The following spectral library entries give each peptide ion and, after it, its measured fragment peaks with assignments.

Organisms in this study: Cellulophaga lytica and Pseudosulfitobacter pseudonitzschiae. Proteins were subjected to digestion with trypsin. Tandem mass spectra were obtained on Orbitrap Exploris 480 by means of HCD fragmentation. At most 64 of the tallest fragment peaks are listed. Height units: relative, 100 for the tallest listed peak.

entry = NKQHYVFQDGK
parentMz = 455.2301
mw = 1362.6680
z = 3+
|mass|I(rel)|label|
|:-:|:-:|:-:|
|110.071|24|imm. H|
|120.081|28|imm. F|
|129.102|84|y1-H2O|
|130.086|11|y1-NH3|
|136.076|56|imm. Y|
|147.113|16|y1|
|175.120|11||
|183.149|28||
|204.134|37|y2|
|208.652|12||
|209.093|8||
|211.145|14||
|231.125|20||
|235.119|10||
|240.639|9||
|251.103|43||
|254.636|9|b4++|
|267.146|9||
|275.208|11||
|276.172|14||
|298.190|42||
|303.215|9||
|319.164|16|y3|
|322.170|18||
|336.169|9|b5++|
|363.199|13||
|363.877|31||
|371.713|74||
|391.162|10|internal FQD|
|395.220|12||
|413.231|9||
|416.298|10||
|430.195|12|y4-NH3|
|445.734|13||
|446.241|16||
|447.222|11|y4|
|449.556|11|p-NH3+++|
|476.784|14||
|491.239|11|b4-NH3|
|508.262|29|b4|
|531.326|11||
|536.309|18||
|545.310|28||
|552.265|9|y9-H2O++|
|552.763|11|y9-NH3++|
|594.288|57|y5|
|596.299|12||
|623.366|8||
|625.323|13|y10++|
|630.312|9||
|631.380|43||
|632.373|10||
|645.371|15||
|666.335|8||
|671.329|8|b5|
|680.302|13||
|693.357|31|y6|
|725.396|9||
|742.420|100||
|795.331|17||
|810.402|16||
|856.424|15|y7|
|952.557|14||
|993.484|12|y8|
END
Reliability: very high

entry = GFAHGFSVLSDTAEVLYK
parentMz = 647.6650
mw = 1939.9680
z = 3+
|mass|I(rel)|label|
|:-:|:-:|:-:|
|101.071|23||
|110.072|9|imm. H|
|120.081|38|imm. F|
|129.102|35|y1-H2O|
|130.087|10|y1-NH3|
|136.076|19|imm. Y|
|147.113|24|y1|
|157.061|8||
|173.129|12|internal LS-CO|
|186.088|10||
|201.123|25|internal LS|
|242.150|9||
|300.156|8|internal AEV|
|304.115|10|internal SDT|
|310.176|38|y2|
|331.237|8||
|379.194|12||
|379.690|8||
|385.197|8||
|388.200|23||
|413.186|15||
|423.262|25|y3|
|444.743|11||
|460.258|8||
|470.215|10|b5|
|502.254|9|b10++|
|522.328|28|y4|
|589.293|14|a6|
|603.262|13||
|610.295|9|b12++|
|617.284|30|b6|
|651.374|38|y5|
|652.369|8||
|686.303|35|b7-H2O|
|698.335|9||
|704.314|53|b7|
|705.328|14||
|716.346|10||
|722.410|54|y6|
|757.376|10||
|775.391|22|a8|
|785.374|91|b8-H2O|
|792.415|9||
|803.383|100|b8|
|805.426|8||
|806.443|50||
|817.402|8||
|823.458|45|y7|
|840.433|10||
|840.933|27||
|841.431|39||
|849.442|14||
|849.942|40||
|916.463|32|b9|
|919.525|21||
|920.487|13||
|938.484|51|y8|
|990.566|9||
|996.508|8||
|1007.511|27|y9-H2O|
|1022.574|9||
|1025.516|92|y9|
|1118.531|9|b11|
|1138.593|17|y10|
END
Reliability: very high

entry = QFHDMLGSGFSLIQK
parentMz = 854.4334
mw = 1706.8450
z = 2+
|mass|I(rel)|label|
|:-:|:-:|:-:|
|101.071|10|a1|
|110.071|36|imm. H|
|120.081|17|imm. F|
|129.102|25|y1-H2O|
|130.086|13|y1-NH3|
|147.113|24|y1|
|240.134|12||
|242.150|11|internal IQ|
|248.140|13|a2|
|253.093|19|internal HD|
|257.162|29|y2-H2O|
|258.147|41|y2-NH3|
|275.172|43|y2|
|388.256|30|y3|
|395.182|14|b3-H2O|
|396.169|17|b3-NH3|
|413.194|25|b3|
|501.341|10|y4|
|510.209|19|b4-H2O|
|511.195|51|b4-NH3|
|528.221|17|b4|
|586.252|12||
|588.373|15|y5|
|595.259|24|b11-H2O++|
|604.261|9|b11++|
|614.243|10||
|641.250|13|b5-H2O|
|642.234|30|b5-NH3|
|643.251|9||
|659.259|17|b5|
|679.074|24||
|679.409|14||
|716.866|47|y13++|
|717.368|48|y13++ isotope|
|755.322|22|b6-NH3|
|772.347|22|b6|
|792.466|13|y7|
|836.435|18||
|836.916|17||
|837.419|49||
|845.428|49|p-H2O++|
|845.925|100|p-NH3++|
|879.497|13|y8|
|936.516|67|y9|
|1049.600|32|y10|
|1158.563|10||
|1172.473|10||
|1180.641|30|y11|
|1189.514|13|b11-H2O|
|1190.503|18|b11-NH3|
|1207.526|9|b11|
|1224.624|13||
|1285.582|11||
|1286.585|12||
|1295.668|33|y12|
|1302.594|16|b12-H2O|
|1303.592|16|b12-NH3|
|1320.602|10|b12|
|1321.601|10|b12 isotope|
|1415.696|10||
|1416.673|17|b13-NH3|
|1432.726|14|y13|
|1433.716|23||
|1434.695|12||
END
Reliability: very high